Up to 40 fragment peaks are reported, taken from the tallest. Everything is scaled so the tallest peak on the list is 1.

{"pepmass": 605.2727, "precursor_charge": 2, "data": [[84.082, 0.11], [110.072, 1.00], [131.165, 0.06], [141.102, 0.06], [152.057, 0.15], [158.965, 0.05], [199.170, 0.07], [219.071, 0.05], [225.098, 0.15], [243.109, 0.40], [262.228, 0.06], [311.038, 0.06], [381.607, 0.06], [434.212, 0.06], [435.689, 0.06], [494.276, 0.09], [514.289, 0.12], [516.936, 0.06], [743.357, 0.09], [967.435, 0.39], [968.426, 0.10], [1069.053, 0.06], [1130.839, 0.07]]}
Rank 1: NQEEGNYDLK
Estimated confidence: about even
Other candidates: none found
Measured neutral mass: 1208.531 Da
Peak annotations: 84.082 immonium K-NH3 | 225.098 b2-H2O | 243.109 b2 | 967.435 y8

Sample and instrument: The specimen is from Mus musculus. Recorded for this sample: strain: NOD; material: pancreatic islets. enzyme=trypsin. Acquisition instrument: timsTOF. Fragment m/z values are singly charged equivalents where a charge could be assigned, and as recorded otherwise.